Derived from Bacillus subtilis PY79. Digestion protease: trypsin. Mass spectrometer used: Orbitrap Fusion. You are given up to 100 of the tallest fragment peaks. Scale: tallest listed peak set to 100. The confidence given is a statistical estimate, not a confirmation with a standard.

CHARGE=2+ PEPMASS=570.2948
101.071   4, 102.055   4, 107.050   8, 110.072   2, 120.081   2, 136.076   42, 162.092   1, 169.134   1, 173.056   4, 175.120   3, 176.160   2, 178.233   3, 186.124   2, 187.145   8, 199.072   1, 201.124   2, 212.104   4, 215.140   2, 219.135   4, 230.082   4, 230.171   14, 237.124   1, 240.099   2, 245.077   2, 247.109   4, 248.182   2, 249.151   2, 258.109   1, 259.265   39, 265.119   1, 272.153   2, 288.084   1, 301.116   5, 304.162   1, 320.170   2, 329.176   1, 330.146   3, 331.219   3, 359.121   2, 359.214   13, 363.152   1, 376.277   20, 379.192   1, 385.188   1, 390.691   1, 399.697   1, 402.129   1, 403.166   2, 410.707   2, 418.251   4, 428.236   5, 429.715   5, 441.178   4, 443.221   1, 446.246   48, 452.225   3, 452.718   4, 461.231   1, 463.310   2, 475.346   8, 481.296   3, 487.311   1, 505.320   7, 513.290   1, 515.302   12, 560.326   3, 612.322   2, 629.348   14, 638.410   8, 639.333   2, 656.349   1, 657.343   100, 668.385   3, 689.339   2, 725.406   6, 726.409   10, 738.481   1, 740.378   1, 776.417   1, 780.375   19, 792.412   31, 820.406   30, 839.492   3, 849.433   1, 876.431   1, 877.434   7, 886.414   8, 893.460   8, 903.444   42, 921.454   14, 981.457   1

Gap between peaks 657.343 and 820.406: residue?
Taking the difference yields 163.063, in agreement with tyrosine (Y), residue mass 163.063.

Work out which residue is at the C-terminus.
S, that is, serine.

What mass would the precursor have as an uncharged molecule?
With 1.00728 as the proton mass, (m/z − 1.00728) × 2 = 1138.575 Da.

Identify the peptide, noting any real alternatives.
[+229.1629]-ESPNYTIS, 95%

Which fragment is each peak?
102.055: imm(E) | 136.076: imm(Y) | 187.145: internal-TI-CO | 201.124: y2-H2O | 212.104: internal-PN | 215.140: internal-TI | 219.135: y2 | 230.171: whole tag | 237.124: internal-YT-CO | 247.109: internal-YT-H2O | 265.119: internal-YT | 331.219: a1 | 359.214: b1 | 418.251: a2 | 428.236: b2-H2O | 446.246: b2 | 515.302: a3 | 629.348: a4 | 639.333: b4-H2O | 657.343: b4 | 792.412: a5 | 820.406: b5 | 893.460: a6 | 903.444: b6-H2O | 921.454: b6